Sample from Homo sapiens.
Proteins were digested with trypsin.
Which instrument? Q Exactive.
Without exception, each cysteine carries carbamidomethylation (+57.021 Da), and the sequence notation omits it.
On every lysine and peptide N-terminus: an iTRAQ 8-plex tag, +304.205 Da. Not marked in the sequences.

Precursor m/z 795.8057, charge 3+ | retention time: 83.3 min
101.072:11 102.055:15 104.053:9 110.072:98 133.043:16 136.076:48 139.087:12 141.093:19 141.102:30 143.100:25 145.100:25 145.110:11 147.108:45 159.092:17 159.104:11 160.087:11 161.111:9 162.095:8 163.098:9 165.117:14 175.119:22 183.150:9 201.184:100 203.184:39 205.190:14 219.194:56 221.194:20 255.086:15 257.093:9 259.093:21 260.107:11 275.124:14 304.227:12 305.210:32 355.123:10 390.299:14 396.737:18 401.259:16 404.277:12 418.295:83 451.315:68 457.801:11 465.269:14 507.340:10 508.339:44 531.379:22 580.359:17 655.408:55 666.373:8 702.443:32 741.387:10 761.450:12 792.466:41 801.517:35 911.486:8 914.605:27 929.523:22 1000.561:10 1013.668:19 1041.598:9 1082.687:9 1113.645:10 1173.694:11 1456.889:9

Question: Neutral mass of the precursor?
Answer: 2384.395 Da; that is (m/z − 1.00728) times 3.

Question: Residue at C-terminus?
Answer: Lysine (K).

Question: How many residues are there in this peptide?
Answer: It contains 16 residues.

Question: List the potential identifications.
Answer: LLGNVLVCVLAHHFGK (prob. 0.99)

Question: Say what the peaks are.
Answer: 110.072 = imm. H; 133.043 = imm. C(cam); 260.107 = internal VC; 275.124 = internal HH; 305.210 = intact tag; 390.299 = a(1); 396.737 = y(4)²⁺; 418.295 = b(1); 451.315 = y(1); 465.269 = y(5)²⁺; 508.339 = y(2); 531.379 = b(2); 655.408 = y(3); 702.443 = b(4); 792.466 = y(4); 801.517 = b(5); 914.605 = b(6); 929.523 = y(5); 1000.561 = y(6); 1013.668 = b(7); 1113.645 = y(7); 1173.694 = b(8); 1456.889 = b(11)

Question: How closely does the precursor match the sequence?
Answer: The error is -1.0 ppm relative to the theoretical m/z of 795.8065.

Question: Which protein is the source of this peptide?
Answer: Hemoglobin subunit beta (HBB, P68871), residues 106 to 121.